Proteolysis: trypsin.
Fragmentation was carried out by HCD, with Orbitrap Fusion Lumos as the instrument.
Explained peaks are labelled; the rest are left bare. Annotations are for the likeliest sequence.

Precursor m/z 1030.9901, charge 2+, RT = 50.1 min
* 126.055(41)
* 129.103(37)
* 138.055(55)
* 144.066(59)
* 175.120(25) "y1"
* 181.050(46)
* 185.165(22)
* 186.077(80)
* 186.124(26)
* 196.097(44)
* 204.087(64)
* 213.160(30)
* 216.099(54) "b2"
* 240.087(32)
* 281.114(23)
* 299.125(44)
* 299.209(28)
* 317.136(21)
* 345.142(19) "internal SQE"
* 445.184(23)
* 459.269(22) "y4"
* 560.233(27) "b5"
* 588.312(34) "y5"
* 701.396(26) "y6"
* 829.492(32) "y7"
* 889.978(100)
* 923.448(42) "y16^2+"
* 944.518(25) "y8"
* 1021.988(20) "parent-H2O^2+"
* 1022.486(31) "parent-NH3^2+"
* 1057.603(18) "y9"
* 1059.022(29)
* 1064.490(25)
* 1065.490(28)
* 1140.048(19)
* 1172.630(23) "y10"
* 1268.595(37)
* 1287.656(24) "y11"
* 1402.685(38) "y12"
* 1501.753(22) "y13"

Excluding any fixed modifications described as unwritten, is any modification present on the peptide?
No modification to report.

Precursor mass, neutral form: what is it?
Take the m/z, subtract 1.00728, multiply what remains by 2, and you get 2059.966 Da.

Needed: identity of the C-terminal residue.
Arginine, R.

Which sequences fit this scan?
SQSQEVDDDIDKIENVAR - 0.99

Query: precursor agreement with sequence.
The theoretical m/z is 1030.9902, which gives an error of -0.1 ppm.

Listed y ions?
y1, y4, y5, y6, y7, y8, y9, y10, y11, y12, y13 and y16.

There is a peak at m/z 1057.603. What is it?
The peak at m/z 1057.603 belongs to y9, i.e. the last 9 residues (IDKIENVAR), charge 1+.